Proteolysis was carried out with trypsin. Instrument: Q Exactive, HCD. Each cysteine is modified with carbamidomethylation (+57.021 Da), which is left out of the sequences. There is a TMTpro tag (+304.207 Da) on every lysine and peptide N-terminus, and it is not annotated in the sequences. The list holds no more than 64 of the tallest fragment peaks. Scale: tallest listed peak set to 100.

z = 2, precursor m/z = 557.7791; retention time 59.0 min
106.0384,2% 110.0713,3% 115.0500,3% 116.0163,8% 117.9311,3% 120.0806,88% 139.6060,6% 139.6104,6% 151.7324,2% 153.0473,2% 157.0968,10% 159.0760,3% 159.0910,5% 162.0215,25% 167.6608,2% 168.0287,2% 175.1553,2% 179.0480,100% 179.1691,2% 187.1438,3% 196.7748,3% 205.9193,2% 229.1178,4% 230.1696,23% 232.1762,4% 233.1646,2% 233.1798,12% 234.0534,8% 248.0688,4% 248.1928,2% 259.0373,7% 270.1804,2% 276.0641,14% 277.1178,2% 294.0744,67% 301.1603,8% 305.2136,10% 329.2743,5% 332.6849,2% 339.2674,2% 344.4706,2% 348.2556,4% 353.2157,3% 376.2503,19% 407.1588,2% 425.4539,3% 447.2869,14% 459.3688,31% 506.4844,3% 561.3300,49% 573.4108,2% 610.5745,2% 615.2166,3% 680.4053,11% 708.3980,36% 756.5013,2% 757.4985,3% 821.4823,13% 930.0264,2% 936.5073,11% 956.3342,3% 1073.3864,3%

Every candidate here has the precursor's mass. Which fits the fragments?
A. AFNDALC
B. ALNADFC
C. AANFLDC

C - AANFLDC. Totals of matched b and y ions: 3 for A, 3 for B and 9 for C.

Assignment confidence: almost certain, 99%
Peak labels:
179.0480 → y1
120.0806 → imm F
294.0744 → y2
561.3300 → b3
708.3980 → b4
376.2503 → b1
447.2869 → b2
276.0641 → y2-H2O
821.4823 → b5
680.4053 → a4
936.5073 → b6
305.2136 → whole tag
348.2556 → a1
229.1178 → LD internal
407.1588 → y3